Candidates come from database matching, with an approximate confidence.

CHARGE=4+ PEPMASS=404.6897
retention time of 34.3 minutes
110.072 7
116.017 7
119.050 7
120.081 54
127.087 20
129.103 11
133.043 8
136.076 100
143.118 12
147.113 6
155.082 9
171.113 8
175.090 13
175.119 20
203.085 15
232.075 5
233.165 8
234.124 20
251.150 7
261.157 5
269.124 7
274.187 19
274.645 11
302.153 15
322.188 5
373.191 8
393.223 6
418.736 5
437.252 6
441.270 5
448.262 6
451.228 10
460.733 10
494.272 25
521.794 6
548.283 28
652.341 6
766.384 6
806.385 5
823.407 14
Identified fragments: internal-PG-CO at 127.087, imm(C(cam)) at 133.043, imm(Y) at 136.076, internal-VA-CO at 143.118, internal-PG at 155.082, internal-VA at 171.113, a2 at 175.090, y1 at 175.119, b2 at 203.085, internal-AC[Carbamidomethyl] at 232.075, internal-PGN at 269.124, y2 at 274.187, b3 at 302.153, b4 at 373.191, y3 at 437.252, y9++ at 460.733, y4 at 494.272, y6 at 652.341, y7 at 766.384, y8-NH3 at 806.385, y8 at 823.407
Ranking:
#1 AMVAC[Carbamidomethyl]YPGNGTGYVR [99%]
Elemental formula: C69H106N20O21S2; Error: +0.9 ppm; Explained intensity: 61%; Residues whose order the peaks leave open: A1-M2, C5-Y6, G10-T11

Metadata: The biological material was derived from Homo sapiens. Sample conditions: strain: HEK293T; medium: DMEM with 10% fetal calf serum and 2 mM glutamine; method: Q Exactive, HCD, label-free. Proteins were proteolysed with trypsin. Method used for fragmentation: HCD.